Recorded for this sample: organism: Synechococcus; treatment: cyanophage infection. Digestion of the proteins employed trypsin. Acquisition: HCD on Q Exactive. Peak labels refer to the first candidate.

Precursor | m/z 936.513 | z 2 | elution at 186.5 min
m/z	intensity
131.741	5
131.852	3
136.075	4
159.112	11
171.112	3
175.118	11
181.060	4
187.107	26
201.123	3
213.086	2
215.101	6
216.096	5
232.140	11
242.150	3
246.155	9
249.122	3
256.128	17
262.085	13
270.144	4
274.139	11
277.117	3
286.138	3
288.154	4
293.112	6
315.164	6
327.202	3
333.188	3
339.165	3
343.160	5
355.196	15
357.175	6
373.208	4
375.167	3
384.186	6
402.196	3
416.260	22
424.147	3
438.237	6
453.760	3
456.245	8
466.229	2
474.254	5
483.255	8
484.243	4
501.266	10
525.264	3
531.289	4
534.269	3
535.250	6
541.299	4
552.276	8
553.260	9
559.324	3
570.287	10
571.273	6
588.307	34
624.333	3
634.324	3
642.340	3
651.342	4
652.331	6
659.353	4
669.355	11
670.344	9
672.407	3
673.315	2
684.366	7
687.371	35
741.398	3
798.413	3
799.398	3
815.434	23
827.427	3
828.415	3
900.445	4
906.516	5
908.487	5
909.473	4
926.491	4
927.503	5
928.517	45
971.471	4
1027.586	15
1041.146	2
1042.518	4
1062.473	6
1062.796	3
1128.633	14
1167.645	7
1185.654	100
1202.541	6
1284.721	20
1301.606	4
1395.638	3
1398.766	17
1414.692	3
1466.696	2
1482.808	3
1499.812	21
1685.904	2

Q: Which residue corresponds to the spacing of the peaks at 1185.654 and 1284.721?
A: The gap equals 99.067 and corresponds to valine (V), which has a residue mass of 99.068.

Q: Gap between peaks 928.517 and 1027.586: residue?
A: Subtraction gives 99.069, which matches the residue mass of valine (V) (99.068).

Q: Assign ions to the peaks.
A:
b12	1185.654
y9	928.517
b7	687.371
b2	187.107
y8	815.434
y4	416.260
y15	1499.812
b13	1284.721
b3-18	256.128
y14	1398.766
y10	1027.586
b4-18	355.196
y11	1128.633
b7-18	669.355
a2	159.112
y1	175.118
b3	274.139
b6-18	570.287
b7-17	670.344
y2	246.155
b5-18	456.245
int DGIA	357.175
b6-17	571.273
int VTN	315.164
int GDGI	343.160
int TN	216.096
prec-18^2	927.503
b5	474.254
b10-18	926.491
int SVT	288.154
y5	531.289
int SVT-18	270.144
b4	373.208
int SVTN	402.196
b9-18	827.427
y15-18^2	741.398
int DGI	286.138
y8-17	798.413
int VT	201.123
int LQ	242.150
b9-17	828.415
int GI	171.112
y17	1685.904

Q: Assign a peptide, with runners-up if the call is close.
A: SVSVTNVGTVLQVGDGIAR [very strong]

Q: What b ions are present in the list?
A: b2, b3, b4, b5, b7, b12 and b13.

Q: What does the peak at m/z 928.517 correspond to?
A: m/z 928.517 is y9: the last 9 residues (LQVGDGIAR), charge 1+.

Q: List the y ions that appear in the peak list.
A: y1, y2, y4, y5, y8, y9, y10, y11, y14, y15 and y17.